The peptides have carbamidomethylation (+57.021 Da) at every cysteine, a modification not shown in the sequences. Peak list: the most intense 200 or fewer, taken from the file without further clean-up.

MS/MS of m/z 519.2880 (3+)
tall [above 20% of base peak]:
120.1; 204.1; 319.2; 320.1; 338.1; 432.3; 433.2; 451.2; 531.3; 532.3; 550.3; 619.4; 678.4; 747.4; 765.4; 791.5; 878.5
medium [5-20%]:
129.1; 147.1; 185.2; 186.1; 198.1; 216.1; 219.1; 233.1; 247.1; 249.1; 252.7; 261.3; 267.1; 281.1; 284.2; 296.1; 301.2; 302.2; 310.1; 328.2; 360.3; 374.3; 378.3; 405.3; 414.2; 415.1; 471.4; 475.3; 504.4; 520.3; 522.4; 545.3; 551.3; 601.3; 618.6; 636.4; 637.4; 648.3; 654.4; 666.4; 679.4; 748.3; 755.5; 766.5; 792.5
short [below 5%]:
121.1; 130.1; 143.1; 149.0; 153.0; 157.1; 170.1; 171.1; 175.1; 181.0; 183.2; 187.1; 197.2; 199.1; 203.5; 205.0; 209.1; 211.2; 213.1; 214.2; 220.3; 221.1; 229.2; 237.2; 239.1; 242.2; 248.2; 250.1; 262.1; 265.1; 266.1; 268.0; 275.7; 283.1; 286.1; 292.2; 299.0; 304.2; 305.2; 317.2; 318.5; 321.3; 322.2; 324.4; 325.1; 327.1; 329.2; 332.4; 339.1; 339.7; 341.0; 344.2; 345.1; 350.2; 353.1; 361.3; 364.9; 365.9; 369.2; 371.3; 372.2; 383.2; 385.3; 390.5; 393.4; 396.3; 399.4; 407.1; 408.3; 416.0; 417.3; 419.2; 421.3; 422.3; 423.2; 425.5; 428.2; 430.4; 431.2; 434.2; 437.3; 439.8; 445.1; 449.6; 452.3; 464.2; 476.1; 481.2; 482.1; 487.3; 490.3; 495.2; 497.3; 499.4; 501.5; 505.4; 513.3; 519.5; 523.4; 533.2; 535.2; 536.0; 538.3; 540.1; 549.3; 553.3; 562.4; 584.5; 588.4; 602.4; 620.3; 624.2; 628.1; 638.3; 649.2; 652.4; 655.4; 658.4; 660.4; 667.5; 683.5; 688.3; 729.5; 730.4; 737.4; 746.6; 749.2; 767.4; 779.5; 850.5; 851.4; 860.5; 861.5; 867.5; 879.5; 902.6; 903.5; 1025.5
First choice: EHALVSQLFVIDGK, almost certain
Mods: none
Molecular formula: C71H114N18O21
Bond coverage: 12 of 13
Source protein: Elongation factor Ts (tsf, A0ABU5LW71)
Observed mass: 1554.842 Da
Fragment matches:
120.1 → immonium F
129.1 → y1-H2O
147.1 → y1
204.1 → y2
239.1 → a2
267.1 → b2
301.2 → y3-H2O
310.1 → a3
319.2 → y3
338.1 → b3
414.2 → y4-H2O
432.3 → y4
451.2 → b4
452.3 → b4 isotope
531.3 → y5
550.3 → b5
551.3 → b5 isotope
601.3 → y11-NH3++ or y11-H2O++
619.4 → b11++ or b6-H2O
636.4 → y12-H2O++
637.4 → b6
638.3 → b6 isotope
660.4 → y6-H2O
678.4 → y6
679.4 → y6 isotope
747.4 → b7-H2O
765.4 → b7
766.5 → b7 isotope
791.5 → y7
792.5 → y7 isotope
878.5 → b8
879.5 → b8 isotope
1025.5 → b9

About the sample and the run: The study's record names Rhizobium sp. Leaf68 and Sphingomonas sp. Leaf257. The sample was digested using trypsin. MS instrument: Orbitrap Fusion | fragmentation: HCD. Fragments were measured at unit resolution, so match them within 0.5 m/z.